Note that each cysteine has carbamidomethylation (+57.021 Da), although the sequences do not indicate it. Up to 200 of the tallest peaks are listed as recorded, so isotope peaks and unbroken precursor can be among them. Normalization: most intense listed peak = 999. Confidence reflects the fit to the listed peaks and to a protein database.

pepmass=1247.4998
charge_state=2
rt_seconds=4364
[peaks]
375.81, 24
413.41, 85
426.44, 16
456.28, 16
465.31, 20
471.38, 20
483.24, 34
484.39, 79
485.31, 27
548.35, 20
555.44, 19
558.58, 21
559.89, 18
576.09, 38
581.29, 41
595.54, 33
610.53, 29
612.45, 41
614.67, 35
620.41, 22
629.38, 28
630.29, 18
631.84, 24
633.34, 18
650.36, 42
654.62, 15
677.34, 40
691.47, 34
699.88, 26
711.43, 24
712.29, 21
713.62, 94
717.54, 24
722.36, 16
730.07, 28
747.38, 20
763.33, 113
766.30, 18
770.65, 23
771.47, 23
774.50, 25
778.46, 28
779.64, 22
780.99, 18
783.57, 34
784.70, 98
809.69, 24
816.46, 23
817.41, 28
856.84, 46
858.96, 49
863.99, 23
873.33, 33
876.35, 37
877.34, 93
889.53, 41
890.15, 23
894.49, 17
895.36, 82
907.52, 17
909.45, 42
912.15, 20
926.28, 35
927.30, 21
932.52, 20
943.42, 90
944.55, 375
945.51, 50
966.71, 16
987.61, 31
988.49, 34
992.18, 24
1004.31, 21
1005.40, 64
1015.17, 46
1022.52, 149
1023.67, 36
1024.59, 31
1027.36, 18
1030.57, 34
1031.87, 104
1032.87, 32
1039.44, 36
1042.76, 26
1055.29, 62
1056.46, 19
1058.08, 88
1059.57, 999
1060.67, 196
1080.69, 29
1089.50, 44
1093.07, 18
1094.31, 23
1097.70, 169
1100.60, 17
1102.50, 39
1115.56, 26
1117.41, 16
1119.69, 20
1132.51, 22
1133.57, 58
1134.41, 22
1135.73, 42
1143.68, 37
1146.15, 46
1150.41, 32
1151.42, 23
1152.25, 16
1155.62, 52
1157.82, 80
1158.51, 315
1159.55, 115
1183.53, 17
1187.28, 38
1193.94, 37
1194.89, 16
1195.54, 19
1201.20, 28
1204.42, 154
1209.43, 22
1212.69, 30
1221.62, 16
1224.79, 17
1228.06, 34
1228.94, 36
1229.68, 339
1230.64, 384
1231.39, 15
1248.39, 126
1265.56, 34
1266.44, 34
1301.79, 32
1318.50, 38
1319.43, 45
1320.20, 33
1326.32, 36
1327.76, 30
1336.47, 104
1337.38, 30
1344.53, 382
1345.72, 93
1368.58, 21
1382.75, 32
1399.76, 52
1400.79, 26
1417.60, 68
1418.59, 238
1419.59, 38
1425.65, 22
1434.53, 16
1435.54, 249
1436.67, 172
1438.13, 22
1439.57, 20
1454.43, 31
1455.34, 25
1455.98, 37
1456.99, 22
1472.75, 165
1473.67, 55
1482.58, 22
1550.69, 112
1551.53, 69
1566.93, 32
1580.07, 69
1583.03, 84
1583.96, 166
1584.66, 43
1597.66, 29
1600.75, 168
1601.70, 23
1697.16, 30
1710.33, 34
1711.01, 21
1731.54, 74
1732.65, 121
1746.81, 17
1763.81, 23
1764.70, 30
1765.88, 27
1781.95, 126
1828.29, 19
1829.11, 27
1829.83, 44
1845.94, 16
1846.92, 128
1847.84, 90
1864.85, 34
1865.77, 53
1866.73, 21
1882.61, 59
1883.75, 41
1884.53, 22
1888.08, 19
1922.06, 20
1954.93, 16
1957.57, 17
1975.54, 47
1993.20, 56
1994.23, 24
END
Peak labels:
* 1059.57 = y(9)
* 1344.53 = y(12)
* 944.55 = y(8)
* 1229.68 = y(11)
* 1158.51 = y(10)
* 1435.54 = b(13)
* 1418.59 = b(13)-17
* 1060.67 = y(9) iso1
* 1436.67 = b(13) iso1
* 1097.70 = y(19)^2+
* 1600.75 = y(14)
* 1472.75 = y(13)
* 1022.52 = b(9)
* 1846.92 = y(16)
* 1781.95 = b(16)
* 1159.55 = y(10) iso1
* 763.33 = b(7)
* 1550.69 = b(14)
* 1336.47 = b(12)
* 1031.87 = y(18)^2+
* 784.70 = y(7)
* 713.62 = y(6)
* 877.34 = b(8)-17
* 1345.72 = y(12) iso1
* 1847.84 = y(16) iso1
* 413.41 = y(3)
* 484.39 = y(4)
* 1551.53 = b(14) iso1
* 1417.60 = b(13)-18
* 1005.40 = b(9)-17
* 1133.57 = b(10)-17
* 1473.67 = y(13) iso1
* 1865.77 = b(17)-17
* 945.51 = y(8) iso1
* 1829.83 = y(16)-17
* 612.45 = y(5)
* 1419.59 = b(13)-17 iso1
* 1318.50 = b(12)-18
* 876.35 = b(8)-18
* 1023.67 = b(9) iso1
* 1265.56 = b(11)
* 1266.44 = b(11) iso1
* 1864.85 = b(17)-18
* 1150.41 = b(10)
* 1764.70 = b(16)-17
* 1337.38 = b(12) iso1
* 1765.88 = b(16)-17 iso1
* 485.31 = y(4) iso1
* 1151.42 = b(10) iso1
* 1763.81 = b(16)-18
* 1601.70 = y(14) iso1
* 1134.41 = b(10)-17 iso1
* 620.41 = a(6)
* 1132.51 = b(10)-18
* 1866.73 = b(17)-17 iso1
Possible identities:
1) NADMSEDMQQDAVDCATQAMEK(+6) 99%
Elemental formula: C89[13C]6H154N28O42S4
Monoisotopic mass: 2492.9860 Da
Mass error: -0.4 ppm
Bond coverage: 16 of 21
Protein match: Dynein light chain 2, cytoplasmic (Dynll2, Q9D0M5)
Organism: Mus musculus
Precursor neutral mass: 2492.985 Da

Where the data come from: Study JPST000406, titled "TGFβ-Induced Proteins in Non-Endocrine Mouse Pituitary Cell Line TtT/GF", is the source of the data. organism=Mus musculus. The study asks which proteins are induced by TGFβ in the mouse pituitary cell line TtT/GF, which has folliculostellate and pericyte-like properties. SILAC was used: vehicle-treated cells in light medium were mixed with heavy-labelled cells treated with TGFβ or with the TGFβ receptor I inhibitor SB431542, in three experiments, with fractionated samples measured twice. Experimental condition: strain: TtT/GF; material: cultured cells; silac mix: vehicle (light) and SB431542 TGFβ receptor I inhibitor (heavy); fraction: fraction 1. Proteins were proteolysed with trypsin. Instrument: LTQ Orbitrap. Fragments were measured at unit resolution, so match them within 0.5 m/z.